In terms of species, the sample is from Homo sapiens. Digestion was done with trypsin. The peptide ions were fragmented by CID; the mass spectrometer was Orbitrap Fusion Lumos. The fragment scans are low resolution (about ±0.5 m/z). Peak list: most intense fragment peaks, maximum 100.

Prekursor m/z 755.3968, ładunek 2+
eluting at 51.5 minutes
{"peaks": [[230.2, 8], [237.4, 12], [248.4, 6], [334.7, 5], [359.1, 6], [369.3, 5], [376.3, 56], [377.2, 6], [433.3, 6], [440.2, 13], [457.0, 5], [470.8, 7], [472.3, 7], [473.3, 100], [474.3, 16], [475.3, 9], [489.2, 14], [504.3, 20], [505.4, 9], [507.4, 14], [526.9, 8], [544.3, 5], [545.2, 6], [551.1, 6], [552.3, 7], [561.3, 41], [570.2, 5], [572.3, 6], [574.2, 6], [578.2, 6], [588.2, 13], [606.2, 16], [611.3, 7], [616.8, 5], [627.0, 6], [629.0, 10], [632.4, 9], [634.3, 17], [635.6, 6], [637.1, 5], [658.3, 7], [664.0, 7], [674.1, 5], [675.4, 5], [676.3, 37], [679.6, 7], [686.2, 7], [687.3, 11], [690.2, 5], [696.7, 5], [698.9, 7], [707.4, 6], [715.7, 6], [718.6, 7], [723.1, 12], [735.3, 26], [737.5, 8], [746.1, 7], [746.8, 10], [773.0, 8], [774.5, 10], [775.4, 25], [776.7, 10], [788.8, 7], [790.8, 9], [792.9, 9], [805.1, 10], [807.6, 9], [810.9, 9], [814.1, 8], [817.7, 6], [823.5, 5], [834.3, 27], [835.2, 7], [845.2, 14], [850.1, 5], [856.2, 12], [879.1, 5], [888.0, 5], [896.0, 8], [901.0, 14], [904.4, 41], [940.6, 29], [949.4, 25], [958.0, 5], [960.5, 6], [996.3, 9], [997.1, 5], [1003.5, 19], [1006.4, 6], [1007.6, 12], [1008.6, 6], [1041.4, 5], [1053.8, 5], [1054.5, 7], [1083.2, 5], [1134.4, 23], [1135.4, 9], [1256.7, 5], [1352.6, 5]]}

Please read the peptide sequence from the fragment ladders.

Charge 2+ and m/z 755.3968 put the neutral mass of the precursor at 1508.779 Da.

y fragments, read from the C-terminus, starting with one water and one proton (19.018):
y1 376.3: +357.3 = K(+229.16)
y2 504.3: +128.0 = Q
y3 561.3: +57.0 = G
y4 676.3: +115.0 = D
y5 775.4: +99.1 = V
y6 904.4: +129.0 = E
y7 1003.5: +99.1 = V
Final y -> MH+: 506.3 = an open gap

The b series is read from the N-terminus and starts from a proton (1.007):
b? 606.2: +605.2 = an open gap
b? 735.3: +129.1 = E
b? 834.3: +99.0 = V
b? 949.4: +115.1 = D
b? 1006.4: +57.0 = G
b? 1134.4: +128.0 = Q
How far from the last b ion to MH+ minus water? 357.4 = K(+229.16)

That gives <gap 506.3>VEVDGQK[TMT6plex]; these steps do not settle the rest.

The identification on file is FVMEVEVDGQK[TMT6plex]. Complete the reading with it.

FVME weighs 506.220, for the gap of 506.3.
The peptide's calculated mass is 1508.775 Da.

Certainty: confident
Peak assignments: y1 376.3, y1 isotope 377.2, b4-H2O 489.2, y2 504.3, y2 isotope 505.4, y3-NH3 544.3, y3 561.3, b5-H2O 588.2, b5 606.2, y9++ 632.4, y4-H2O 658.3, y4 676.3, b6 735.3, y5 775.4, b7 834.3, b7 isotope 835.2, y6 904.4, b8 949.4, y7 1003.5, b9 1006.4, b10 1134.4, b10 isotope 1135.4